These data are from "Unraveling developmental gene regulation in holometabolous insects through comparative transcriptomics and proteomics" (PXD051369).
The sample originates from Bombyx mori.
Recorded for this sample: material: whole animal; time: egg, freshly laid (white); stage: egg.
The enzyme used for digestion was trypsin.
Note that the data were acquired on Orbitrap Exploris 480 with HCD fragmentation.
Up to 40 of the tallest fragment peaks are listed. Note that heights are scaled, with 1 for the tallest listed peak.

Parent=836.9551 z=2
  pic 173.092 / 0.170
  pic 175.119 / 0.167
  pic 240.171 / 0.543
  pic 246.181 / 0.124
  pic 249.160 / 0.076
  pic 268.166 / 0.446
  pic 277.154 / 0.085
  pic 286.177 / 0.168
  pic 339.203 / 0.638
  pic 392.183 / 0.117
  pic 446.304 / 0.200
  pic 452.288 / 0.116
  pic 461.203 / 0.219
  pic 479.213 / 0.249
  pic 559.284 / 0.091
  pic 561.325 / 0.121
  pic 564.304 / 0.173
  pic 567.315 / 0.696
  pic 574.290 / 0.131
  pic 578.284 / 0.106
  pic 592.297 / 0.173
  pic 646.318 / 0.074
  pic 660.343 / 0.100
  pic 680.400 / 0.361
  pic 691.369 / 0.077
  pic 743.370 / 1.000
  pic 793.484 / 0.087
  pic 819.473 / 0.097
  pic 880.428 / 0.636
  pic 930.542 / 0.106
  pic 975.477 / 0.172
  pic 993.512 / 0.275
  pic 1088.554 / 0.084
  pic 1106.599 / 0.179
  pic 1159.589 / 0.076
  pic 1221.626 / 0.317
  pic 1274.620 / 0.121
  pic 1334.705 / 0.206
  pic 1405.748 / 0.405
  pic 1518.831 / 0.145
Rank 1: (cam)-PLAIDLLHPSPASER, good, 85%
Monoisotopic mass: 1671.8944 Da; Precursor error: +0.7 ppm; Cleavages seen: 11 of 14; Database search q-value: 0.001; Protein's organism: Bombyx mori; Precursor neutral mass: 1671.896 Da
Fragment ions: 743.370 y7 | 567.315 b5 | 339.203 b3 | 880.428 y8 | 240.171 a2 | 268.166 b2 | 1405.748 y13 | 680.400 b6 | 1221.626 y11 | 993.512 y9 | 1334.705 y12 | 1106.599 y10 | 175.119 y1 | 1518.831 y14 | 452.288 b4 | 930.542 b8 | 559.284 y5 | 793.484 b7 | 646.318 y6